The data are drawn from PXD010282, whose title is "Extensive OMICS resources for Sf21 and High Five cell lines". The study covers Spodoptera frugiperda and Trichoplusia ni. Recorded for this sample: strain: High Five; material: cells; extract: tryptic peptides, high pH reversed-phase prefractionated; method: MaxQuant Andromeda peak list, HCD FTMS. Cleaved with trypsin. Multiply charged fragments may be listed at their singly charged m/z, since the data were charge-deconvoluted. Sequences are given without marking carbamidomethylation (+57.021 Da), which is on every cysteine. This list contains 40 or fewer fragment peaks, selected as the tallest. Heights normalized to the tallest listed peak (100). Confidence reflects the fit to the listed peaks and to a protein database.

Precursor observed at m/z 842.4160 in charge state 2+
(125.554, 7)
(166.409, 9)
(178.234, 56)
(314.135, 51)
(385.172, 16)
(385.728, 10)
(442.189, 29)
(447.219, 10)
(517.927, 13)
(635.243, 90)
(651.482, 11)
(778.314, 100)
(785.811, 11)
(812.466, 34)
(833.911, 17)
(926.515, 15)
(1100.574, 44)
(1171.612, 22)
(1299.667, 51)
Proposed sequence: [Acetyl]-AEAAGAASSNPNAEIIR
Confidence: fairly high, 90%
Mods: acetylation on the N-terminus
Calculated monoisotopic mass: 1682.8224 Da
Bonds covered: 6 of 16
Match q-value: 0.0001
Ion assignments: b3 at 314.14; b4 at 385.17; y7 at 812.47; p-NH3++ at 833.91; y8 at 926.52; y10 at 1100.57; y11 at 1171.61; y13 at 1299.67